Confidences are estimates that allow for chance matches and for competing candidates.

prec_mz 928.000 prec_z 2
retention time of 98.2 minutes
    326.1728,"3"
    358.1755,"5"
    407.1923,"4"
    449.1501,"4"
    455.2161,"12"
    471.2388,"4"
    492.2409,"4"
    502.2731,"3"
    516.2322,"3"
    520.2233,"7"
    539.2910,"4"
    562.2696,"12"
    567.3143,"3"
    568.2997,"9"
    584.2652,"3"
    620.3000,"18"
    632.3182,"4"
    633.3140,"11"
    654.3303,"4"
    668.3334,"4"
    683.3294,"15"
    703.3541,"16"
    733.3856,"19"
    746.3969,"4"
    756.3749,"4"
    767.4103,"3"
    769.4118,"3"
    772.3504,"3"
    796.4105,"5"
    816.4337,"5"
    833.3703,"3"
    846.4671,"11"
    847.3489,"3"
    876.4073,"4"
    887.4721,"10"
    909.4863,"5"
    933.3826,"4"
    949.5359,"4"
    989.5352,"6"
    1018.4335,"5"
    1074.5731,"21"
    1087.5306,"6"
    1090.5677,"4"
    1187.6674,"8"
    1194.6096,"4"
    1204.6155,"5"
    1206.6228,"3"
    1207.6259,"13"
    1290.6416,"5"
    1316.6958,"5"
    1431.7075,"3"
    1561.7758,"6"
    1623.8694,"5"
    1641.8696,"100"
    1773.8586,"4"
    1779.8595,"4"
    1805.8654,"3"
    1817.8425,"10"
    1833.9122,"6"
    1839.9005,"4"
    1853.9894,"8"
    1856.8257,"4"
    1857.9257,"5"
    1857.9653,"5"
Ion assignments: {"492.2409": "y4", "620.3000": "y5 +Q", "733.3856": "y6 +I", "846.4671": "y7 +L", "1074.5731": "y9 +DL", "1187.6674": "y10 +I", "1316.6958": "y11 +E", "1431.7075": "y12 +D", "1641.8696": "y14 +PL", "539.2910": "b5", "668.3334": "b6 +E", "1623.8694": "y14-H2O", "326.1728": "int. PLD", "455.2161": "int. PLDE", "568.2997": "int. PLDEI", "683.3294": "int. PLDEID"}
Call: NVPLDEIDLLIQETSR - high, 99%
Formula: C80H135N21O29
Theoretical neutral mass: 1853.9735 Da
Intensity explained: 49%
Bonds covered: 9 of 15
Source protein: LIM domain kinase 1 (LIMK1, P53667)
Protein's organism: Homo sapiens
Precursor neutral mass: 1853.985 Da
Order taken from the database: N1-V2, P3-L4, D8-L9, E13-R16

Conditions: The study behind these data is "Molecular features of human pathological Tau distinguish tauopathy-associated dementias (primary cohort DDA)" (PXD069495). Sampled organism(s): Homo sapiens. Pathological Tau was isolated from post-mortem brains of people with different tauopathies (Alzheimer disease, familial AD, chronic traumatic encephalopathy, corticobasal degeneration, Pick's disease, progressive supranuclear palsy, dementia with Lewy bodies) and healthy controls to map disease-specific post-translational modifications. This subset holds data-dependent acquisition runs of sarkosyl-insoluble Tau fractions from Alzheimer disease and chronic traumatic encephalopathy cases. Recorded for this sample: material: cerebral cortex; clinical group: Alzheimer disease; extract: sarkosyl-insoluble fraction. The protease here was trypsin. Tandem mass spectra were obtained on timsTOF Pro.